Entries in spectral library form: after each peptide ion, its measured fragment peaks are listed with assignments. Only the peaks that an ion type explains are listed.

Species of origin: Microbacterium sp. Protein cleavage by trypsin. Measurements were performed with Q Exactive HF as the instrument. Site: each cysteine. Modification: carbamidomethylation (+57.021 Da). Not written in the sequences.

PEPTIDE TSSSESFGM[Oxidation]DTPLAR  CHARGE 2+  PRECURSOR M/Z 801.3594
171.076	25	b2-H2O+
175.119	94	y1+
189.087	18	b2+
217.083	23	internal SE
258.109	25	b3-H2O+
456.293	82	y4+
557.342	33	y5+
672.367	26	y6+
812.430	65	y8-CH4SO+
876.421	100	y8+
959.488	18	y9-CH4SO+
1023.499	51	y9+
1046.522	31	y10-CH4SO+
1110.525	75	y10+
How sure: 0.99

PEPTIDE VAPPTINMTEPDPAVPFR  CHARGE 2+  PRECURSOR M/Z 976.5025
143.118	3	a2+
169.097	2	internal AP
171.113	3	b2+
175.119	5	y1+
199.107	2	internal PT
268.166	3	b3+
278.148	4	internal PPT-H2O
296.161	9	internal PPT
365.219	3	b4+
402.214	5	y3-NH3+
409.245	8	internal PPTI
419.239	24	y3+
523.287	6	internal PPTIN
579.352	3	b6+
654.328	4	internal PPTINM
686.398	100	y6+
891.448	28	y16++
898.478	20	y8+
1027.519	7	y9+
1128.566	13	y10+
1259.618	7	y11+
1363.664	4	b13+
1373.652	18	y12+
1486.731	6	y13+
1587.786	4	y14+
1684.841	14	y15+
How sure: 0.99